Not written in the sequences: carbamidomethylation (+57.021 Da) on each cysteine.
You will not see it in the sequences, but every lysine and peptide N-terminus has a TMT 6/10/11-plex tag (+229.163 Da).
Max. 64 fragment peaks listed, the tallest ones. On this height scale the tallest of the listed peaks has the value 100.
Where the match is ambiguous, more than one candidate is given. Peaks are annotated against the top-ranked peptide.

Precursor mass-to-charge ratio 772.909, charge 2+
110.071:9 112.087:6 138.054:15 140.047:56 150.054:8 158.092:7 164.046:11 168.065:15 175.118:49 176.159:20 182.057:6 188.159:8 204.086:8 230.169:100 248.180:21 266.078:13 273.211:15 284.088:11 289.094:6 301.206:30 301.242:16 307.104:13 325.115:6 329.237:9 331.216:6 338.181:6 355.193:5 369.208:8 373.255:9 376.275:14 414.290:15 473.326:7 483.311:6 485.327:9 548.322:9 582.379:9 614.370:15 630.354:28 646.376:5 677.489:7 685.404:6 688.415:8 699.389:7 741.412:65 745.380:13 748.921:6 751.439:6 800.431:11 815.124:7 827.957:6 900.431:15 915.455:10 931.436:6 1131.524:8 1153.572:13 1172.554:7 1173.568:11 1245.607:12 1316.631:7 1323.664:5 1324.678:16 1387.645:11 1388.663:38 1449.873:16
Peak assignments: 112.087: immonium R-NH3, 158.092: y1-NH3, 175.118: y1, 230.169: intact tag, 273.211: a1, 301.206: b1, 373.255: y3, 414.290: b2, 485.327: b3, 614.370: b4, 630.354: y5, 685.404: b5, 745.380: y6, 800.431: b6, 915.455: b7, 931.436: y8, 1131.524: y10, 1172.554: b9
Proposed sequence: ALAEADDQEVVR (99%)
Monoisotopic mass: 1543.8045 Da | Explained intensity: 37% | Precursor neutral mass: 1543.803 Da | Residues the ladder does not order: Q8-E9

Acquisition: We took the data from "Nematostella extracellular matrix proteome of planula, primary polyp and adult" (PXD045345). This sample is of Nematostella vectensis origin. Proteins were proteolysed with trypsin. Mass spectrometer used: Q Exactive.